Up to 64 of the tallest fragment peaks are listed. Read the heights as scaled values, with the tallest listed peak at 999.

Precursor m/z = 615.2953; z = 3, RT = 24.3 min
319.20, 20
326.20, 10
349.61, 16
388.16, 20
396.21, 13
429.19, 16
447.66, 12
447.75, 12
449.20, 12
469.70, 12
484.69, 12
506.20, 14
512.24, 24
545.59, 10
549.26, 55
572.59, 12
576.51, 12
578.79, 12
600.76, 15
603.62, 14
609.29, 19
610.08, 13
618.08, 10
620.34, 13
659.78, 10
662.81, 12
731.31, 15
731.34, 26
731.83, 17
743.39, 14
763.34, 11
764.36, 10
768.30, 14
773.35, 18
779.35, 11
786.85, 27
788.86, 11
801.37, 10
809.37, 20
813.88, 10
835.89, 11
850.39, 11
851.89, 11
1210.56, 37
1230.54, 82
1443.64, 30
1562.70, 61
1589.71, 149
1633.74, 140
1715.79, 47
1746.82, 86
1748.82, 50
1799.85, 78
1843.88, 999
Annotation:
319.20  y3
731.34  y12++
1562.70  y13
1633.74  y14
1746.82  y15
1443.64  y12-H2O
773.35  y13-NH3++
609.29  parent-H2O+++
1843.88  parent
Candidates:
  PIATPEQYITMLETAK, carrying a calcium ion in place of two protons (+37.947 Da) at an undetermined site, low

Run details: Taxonomy: Akkermansia muciniphila ATCC BAA-835. Proteolysis: trypsin. Instrument = timsTOF Pro.